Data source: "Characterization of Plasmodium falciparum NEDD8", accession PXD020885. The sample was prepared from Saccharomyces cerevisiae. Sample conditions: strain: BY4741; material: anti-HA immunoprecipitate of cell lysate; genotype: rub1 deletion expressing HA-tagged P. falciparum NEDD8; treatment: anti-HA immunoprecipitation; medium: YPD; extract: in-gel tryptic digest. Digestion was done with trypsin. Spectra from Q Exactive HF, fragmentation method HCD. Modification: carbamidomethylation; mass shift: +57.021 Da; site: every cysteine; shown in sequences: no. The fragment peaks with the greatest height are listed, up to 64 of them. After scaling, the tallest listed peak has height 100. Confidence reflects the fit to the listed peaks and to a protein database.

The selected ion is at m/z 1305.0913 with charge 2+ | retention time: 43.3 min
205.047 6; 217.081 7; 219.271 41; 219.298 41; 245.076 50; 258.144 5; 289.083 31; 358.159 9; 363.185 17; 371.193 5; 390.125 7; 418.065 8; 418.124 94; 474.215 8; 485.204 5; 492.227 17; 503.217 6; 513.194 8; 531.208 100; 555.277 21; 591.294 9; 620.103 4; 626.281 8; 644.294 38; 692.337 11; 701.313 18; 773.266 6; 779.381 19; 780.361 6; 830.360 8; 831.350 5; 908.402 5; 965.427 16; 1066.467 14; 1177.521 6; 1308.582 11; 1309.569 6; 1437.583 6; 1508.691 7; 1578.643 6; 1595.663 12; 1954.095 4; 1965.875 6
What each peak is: 363.185: y3, 492.227: y4, 591.294: y5, 692.337: y6, 965.427: y9, 1308.582: y12, 1965.875: y19, 289.083: b2, 418.124: b3, 531.208: b4, 644.294: b5, 701.313: b6, 830.360: b7, 258.144: y2-H2O, 474.215: y4-H2O, 1177.521: y11-NH3, 513.194: b4-H2O, 626.281: b5-H2O, 503.217: a4, 217.081: internal-ES, 245.076: internal-DE, 358.159: internal-DEL, 371.193: internal-LGEA
Leading candidate: [Acetyl]-MDELLGEALSAENQTGESTVESEK
Estimated probability: 0.99
Next best: -
Share of listed intensity explained: 68% | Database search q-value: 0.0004 | Source protein: DNA-directed RNA polymerase III subunit RPC3 (RPC82, P32349) | Protein positions: 1-24 | Order taken from the database: M1-D2, A8-E12, N13-T15, G16-S18, S22-K24